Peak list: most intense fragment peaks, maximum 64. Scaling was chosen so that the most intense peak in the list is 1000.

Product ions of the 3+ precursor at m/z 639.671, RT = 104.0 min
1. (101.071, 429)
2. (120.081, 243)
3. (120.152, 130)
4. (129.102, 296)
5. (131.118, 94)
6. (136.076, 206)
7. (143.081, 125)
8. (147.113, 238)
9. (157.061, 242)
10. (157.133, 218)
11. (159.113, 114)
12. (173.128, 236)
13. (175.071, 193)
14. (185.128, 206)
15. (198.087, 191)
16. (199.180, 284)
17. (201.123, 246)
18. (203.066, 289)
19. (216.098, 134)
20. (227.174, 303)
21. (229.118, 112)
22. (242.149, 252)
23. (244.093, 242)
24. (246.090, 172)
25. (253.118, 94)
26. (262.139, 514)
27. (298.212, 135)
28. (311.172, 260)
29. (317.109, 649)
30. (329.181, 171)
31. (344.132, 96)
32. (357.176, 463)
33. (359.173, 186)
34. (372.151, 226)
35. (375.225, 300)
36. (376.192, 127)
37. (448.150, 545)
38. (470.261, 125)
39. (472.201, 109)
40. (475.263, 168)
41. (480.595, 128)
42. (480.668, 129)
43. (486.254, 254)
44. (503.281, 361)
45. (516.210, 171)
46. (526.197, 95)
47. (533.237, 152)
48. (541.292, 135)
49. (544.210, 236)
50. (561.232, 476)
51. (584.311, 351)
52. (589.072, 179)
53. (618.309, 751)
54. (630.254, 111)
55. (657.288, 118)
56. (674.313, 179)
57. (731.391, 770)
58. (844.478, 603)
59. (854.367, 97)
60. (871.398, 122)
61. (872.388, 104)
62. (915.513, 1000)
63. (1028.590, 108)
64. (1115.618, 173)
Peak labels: y1 +K 147.113, y2 +D 262.139, y3 +L 375.225, y4 +Q 503.281, y5 +D 618.309, y6 +L 731.391, y7 +L 844.478, y8 +A 915.513, y9 +I 1028.590, b2 +SD 203.066, b3 +N 317.109, b4 +M 448.150, b5 +I 561.232, b6 +I 674.313, y1-18 129.102, y4-17 486.254, b5-17 544.210, b6-17 657.288, b8-18 871.398, b8-17 872.388, a2 175.071, a5 533.237, internal IA-28 157.133, internal SI-28 173.128, internal IA 185.128, internal QS-18 198.087, internal II-28 199.180, internal SI 201.123, internal QS 216.098, internal II 227.174, internal LD 229.118, internal IQ 242.149, internal DQ 244.093, internal NM 246.090, internal IAL 298.212, internal IQS-18 311.172, internal IQS 329.181, internal LDQ 357.176, internal NMI 359.173, internal LLDQ 470.261, internal DQLD 472.201, imm(Q) 101.071
Top hit: SDNMIIQSIALLDQLDK [99%]
Modifications: none
Calculated mass: 1915.9925 Da
Backbone bonds with an ion: 14 of 16
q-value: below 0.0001
From protein: Nucleolar protein 56 (Nop56, Q8IGT5)
Observed mass: 1915.991 Da

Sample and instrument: The sample was obtained from Drosophila melanogaster. The digesting enzyme was trypsin. Fragmentation by HCD; spectra measured on Q Exactive.